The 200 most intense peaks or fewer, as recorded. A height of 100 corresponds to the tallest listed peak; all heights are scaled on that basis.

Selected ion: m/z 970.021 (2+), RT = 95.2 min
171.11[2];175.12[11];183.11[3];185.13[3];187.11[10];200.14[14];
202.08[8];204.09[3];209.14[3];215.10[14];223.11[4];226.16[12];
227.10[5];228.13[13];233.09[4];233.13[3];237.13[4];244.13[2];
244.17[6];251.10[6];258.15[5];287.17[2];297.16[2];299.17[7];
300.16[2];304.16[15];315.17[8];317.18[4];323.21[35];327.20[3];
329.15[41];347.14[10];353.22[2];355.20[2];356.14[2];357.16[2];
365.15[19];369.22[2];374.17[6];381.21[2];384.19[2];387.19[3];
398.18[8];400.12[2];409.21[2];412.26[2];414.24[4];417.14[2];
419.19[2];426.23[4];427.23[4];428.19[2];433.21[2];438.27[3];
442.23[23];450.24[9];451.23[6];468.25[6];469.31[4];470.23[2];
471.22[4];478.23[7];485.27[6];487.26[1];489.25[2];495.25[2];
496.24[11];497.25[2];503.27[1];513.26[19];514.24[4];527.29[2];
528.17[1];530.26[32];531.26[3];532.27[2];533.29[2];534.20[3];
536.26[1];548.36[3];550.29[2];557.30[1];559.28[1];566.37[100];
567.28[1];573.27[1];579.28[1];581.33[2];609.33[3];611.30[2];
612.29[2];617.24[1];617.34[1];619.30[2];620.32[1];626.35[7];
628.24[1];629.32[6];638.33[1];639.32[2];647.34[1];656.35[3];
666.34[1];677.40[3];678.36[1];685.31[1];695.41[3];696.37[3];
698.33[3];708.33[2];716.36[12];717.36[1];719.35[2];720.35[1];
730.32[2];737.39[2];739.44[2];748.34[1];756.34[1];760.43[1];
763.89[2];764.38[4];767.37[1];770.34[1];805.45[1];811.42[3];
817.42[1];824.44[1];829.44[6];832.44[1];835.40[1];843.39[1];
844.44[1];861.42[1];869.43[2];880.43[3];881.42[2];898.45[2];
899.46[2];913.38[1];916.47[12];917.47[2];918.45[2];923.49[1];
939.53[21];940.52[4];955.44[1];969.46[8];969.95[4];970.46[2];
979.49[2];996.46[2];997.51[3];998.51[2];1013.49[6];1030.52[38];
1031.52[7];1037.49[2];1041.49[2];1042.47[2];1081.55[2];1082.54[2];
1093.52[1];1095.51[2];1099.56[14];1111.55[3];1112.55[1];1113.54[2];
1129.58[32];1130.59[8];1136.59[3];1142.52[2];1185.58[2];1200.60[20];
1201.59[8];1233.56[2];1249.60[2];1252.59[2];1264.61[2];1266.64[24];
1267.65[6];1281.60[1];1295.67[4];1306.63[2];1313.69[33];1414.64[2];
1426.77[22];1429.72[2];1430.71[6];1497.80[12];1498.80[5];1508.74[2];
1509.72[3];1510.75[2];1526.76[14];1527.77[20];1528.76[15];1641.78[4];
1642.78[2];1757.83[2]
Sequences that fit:
1. DVNLAILTC(cam)PFEPPKPK (99%)
Chemical formula: C89H143N21O25S; Monoisotopic mass: 1938.0285 Da; Share of listed intensity explained: 41%; Bonds covered: 12 of 16; Order not fixed by the main ion series: D1-V2, P10-F11, P14-K15, P16-K17
Peak annotations: 566.37 = y5, 329.15 = b3, 323.21 = PPK internal, 1313.69 = y11, 442.23 = b4, 1426.77 = y12, 939.53 = y8, 1200.60 = y10, 513.26 = b5, 215.10 = b2, 1099.56 = y9, 1497.80 = y13, 226.16 = y2-H2O, 496.24 = b5-NH3, 187.11 = a2, 299.17 = NLA internal, 626.35 = b6, 374.17 = PFE internal, 485.27 = a5, 244.17 = y2, 1498.80 = y13 iso1, 414.24 = a4, 471.22 = PFEP internal, 469.31 = y4, 1295.67 = y11-H2O, 695.41 = y6, 327.20 = VNL internal, 609.33 = b6-NH3, 677.40 = y6-H2O, 534.20 = C(cam)PFE internal, 1082.54 = y9-NH3, 739.44 = b7, 495.25 = b5-H2O, 412.26 = NLAI internal, 550.29 = y9^2, 1081.55 = y9-H2O

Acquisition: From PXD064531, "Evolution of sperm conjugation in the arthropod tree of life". Sample details: organism: Cuerna striata; material: spermatostyles (pooled from several males); extract: SDS-PAGE gel slice, in-gel tryptic digest; fraction: gel slice 3. The proteins had been digested by trypsin. The mass spectrometer was Orbitrap Fusion Lumos.